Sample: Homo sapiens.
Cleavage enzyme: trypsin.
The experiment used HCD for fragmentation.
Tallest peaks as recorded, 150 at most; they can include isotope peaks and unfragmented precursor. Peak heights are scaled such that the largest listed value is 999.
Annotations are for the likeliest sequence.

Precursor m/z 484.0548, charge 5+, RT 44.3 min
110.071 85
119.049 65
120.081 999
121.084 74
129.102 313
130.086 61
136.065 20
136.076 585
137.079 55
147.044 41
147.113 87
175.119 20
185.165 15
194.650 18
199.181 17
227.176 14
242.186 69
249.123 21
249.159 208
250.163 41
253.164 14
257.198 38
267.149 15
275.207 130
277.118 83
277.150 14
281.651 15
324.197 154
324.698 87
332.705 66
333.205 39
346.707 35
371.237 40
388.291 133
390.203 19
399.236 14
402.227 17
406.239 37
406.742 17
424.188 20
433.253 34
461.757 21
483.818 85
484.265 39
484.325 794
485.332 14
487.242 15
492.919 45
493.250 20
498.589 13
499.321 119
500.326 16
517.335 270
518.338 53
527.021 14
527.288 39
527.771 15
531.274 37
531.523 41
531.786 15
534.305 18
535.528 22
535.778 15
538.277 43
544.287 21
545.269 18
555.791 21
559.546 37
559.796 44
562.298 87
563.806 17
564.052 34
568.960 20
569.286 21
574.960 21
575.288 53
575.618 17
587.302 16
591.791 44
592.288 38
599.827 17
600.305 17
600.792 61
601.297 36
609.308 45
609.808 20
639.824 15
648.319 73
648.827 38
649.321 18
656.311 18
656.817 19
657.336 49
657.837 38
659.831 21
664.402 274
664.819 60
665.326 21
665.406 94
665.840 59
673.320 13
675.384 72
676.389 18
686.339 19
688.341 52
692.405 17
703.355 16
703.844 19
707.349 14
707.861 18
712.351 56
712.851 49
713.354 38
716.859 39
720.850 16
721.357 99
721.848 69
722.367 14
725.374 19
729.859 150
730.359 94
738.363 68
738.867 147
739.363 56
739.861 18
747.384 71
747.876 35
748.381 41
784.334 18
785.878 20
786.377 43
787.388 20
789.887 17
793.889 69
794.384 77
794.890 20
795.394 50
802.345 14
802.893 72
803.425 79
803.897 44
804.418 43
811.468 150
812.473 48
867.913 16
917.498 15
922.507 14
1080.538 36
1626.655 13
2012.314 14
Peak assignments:
147.11  y1
275.21  y2
388.29  y3
194.65  y3(2+)
517.34  y4
664.40  y5
332.71  y5(2+)
811.47  y6
406.24  y6(2+)
599.83  y10(2+)
725.37  y12(2+)
538.28  y13(3+)
277.15  b2
433.25  b3
562.30  b4
281.65  b4(2+)
675.38  b5
402.23  b6(2+)
1080.54  b8
609.31  b9(2+)
659.83  b10(2+)
688.34  b11(2+)
738.87  b12(2+)
492.92  b12(3+)
802.89  b13(2+)
129.10  y1-H2O
130.09  y1-NH3
257.20  y2-H2O
499.32  y4-H2O
324.20  y5-NH3(2+)
922.51  y7-NH3
461.76  y7-NH3(2+)
716.86  y12-NH3(2+)
544.29  b4-H2O
545.27  b4-NH3
600.31  b9-H2O(2+)
600.79  b9-NH3(2+)
729.86  b12-H2O(2+)
793.89  b13-H2O(2+)
794.38  b13-NH3(2+)
867.91  b14-NH3(2+)
249.16  a2
534.31  a4
242.19  internal IK
249.12  internal FE-CO
277.12  internal FE
390.20  internal FEI
399.24  internal IRE
424.19  internal FFE
110.07  Imm-H
120.08  Imm-F
136.08  Imm-Y
121.08  Imm-F+i
137.08  Imm-Y+i
250.16  a2+i
324.70  y5-NH3(2+)+i
333.21  y5(2+)+i
406.74  y6(2+)+i
493.25  b12(3+)+i
500.33  y4-H2O+i
518.34  y4+i
601.30  b9-NH3(2+)+i
609.81  b9(2+)+i
665.41  y5+i
676.39  b5+i
730.36  b12-H2O(2+)+i
739.36  b12(2+)+i
739.86  b12(2+)+2i
794.89  b13-NH3(2+)+i
812.47  y6+i
Proposed peptide: YIRELQYNHTGTQFFEIKK via the M+1 peak
Confidence: probable, 90%
Modified residues: none
Calculated mass: 2414.2383 Da
Cleavages seen: 17 of 18
Taxon: Homo sapiens
Neutral mass: 2415.238 Da (M+1 peak)